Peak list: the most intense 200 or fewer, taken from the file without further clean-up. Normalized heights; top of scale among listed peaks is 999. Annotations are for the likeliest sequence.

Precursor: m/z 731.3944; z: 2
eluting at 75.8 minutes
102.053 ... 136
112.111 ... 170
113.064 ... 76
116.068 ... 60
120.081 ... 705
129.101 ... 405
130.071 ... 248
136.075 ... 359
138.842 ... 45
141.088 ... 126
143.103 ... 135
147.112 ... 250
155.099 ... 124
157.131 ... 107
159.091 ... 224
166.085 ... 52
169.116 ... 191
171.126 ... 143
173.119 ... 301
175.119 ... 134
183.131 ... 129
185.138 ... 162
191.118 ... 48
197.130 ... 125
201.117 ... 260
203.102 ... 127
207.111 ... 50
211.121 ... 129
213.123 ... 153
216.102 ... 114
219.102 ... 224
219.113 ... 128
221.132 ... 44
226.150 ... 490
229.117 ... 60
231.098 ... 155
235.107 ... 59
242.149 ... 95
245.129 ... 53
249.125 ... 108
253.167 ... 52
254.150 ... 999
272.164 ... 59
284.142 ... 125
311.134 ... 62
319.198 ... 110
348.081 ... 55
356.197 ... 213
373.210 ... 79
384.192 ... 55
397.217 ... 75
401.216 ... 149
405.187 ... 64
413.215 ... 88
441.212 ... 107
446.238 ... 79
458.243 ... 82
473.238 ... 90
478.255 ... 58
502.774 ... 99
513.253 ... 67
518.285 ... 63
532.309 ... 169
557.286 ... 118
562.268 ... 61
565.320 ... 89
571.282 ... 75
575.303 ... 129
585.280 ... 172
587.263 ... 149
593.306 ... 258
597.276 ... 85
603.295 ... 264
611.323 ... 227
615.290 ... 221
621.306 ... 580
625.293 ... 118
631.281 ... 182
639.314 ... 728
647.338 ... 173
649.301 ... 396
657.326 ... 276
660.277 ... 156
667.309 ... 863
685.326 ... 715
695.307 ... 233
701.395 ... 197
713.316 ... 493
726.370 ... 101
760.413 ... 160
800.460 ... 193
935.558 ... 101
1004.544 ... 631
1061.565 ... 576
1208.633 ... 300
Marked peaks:
147.11,y1+
319.20,y3+
532.31,y5+
647.34,y6+
760.41,y7+
1004.54,y9+
502.77,y9++
1061.57,y10+
1208.63,y11+
254.15,b2+
401.22,b3+
458.24,b4+
129.10,y1-H2O+
384.19,b3-NH3+
441.21,b4-NH3+
685.33,b6-NH3+
112.11,a1+
473.24,int. PFLD
120.08,imm(F)
Interpretation: [+26.0157]-LNFGPFLDNVTAK - medium

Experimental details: The proteins had been digested by trypsin.